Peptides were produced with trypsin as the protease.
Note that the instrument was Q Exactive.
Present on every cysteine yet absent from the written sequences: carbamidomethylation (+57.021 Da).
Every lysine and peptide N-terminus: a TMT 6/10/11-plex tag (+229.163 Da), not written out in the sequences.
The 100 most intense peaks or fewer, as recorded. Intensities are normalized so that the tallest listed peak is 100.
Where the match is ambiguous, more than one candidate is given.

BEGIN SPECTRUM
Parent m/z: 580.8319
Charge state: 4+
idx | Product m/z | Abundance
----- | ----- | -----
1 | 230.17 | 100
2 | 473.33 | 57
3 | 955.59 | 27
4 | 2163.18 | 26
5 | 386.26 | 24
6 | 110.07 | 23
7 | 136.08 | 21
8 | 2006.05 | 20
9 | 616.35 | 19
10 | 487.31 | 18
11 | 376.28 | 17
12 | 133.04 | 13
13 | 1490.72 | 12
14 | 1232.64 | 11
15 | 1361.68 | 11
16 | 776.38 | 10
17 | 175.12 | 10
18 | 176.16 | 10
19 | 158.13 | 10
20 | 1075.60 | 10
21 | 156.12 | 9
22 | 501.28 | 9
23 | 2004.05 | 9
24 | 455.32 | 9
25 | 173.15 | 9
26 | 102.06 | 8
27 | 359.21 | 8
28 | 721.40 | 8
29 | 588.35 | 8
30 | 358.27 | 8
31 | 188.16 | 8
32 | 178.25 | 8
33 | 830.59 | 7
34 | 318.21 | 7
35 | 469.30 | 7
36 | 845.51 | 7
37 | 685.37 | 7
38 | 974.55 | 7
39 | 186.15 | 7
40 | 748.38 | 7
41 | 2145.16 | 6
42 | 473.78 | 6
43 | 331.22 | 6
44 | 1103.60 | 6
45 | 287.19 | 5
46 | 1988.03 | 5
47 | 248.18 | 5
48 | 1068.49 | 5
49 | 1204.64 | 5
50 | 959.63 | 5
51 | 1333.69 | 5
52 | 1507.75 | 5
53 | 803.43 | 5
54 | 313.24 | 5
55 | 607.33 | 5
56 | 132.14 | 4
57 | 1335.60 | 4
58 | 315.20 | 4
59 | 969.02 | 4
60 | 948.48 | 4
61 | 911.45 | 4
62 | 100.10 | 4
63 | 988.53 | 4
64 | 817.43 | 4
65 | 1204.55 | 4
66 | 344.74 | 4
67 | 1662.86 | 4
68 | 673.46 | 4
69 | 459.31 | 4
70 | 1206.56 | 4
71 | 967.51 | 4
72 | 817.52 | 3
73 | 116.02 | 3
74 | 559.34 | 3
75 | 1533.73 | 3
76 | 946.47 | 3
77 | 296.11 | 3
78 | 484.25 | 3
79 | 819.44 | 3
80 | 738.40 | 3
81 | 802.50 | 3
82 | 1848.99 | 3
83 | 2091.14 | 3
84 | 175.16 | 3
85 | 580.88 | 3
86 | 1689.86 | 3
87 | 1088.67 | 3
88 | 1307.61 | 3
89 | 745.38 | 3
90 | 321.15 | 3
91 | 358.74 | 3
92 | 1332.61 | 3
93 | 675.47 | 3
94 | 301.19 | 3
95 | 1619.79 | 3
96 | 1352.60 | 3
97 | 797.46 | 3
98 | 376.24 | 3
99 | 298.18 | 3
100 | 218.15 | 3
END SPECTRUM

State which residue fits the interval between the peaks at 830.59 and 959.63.
Observed 129.04, residue mass 129.04, matched to glutamate (E).

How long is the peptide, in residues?
Residues: 11.

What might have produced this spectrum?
{"EKEEEEEEKPK": "99%"}

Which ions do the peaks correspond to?
230.17 [whole tag], 473.33 [y(2)], 616.35 [internal-KEE], 376.28 [y(1)], 1490.72 [b(8)], 1232.64 [b(6)], 1361.68 [b(7)], 1075.60 [a(5)], 455.32 [y(2)-H2O], 102.06 [imm(E)], 359.21 [b(1)], 358.27 [y(1)-H2O], 830.59 [y(3)], 845.51 [b(3)], 974.55 [b(4)], 331.22 [a(1)], 1103.60 [b(5)], 1204.64 [a(6)], 959.63 [y(4)], 1333.69 [a(7)], 817.52 [a(3)], 738.40 [y(8)++], 1088.67 [y(5)], 358.74 [b(2)++]

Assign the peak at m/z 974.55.
The peak at m/z 974.55 is the ion b(4), which here means the first 4 residues (EKEE), charge 1+.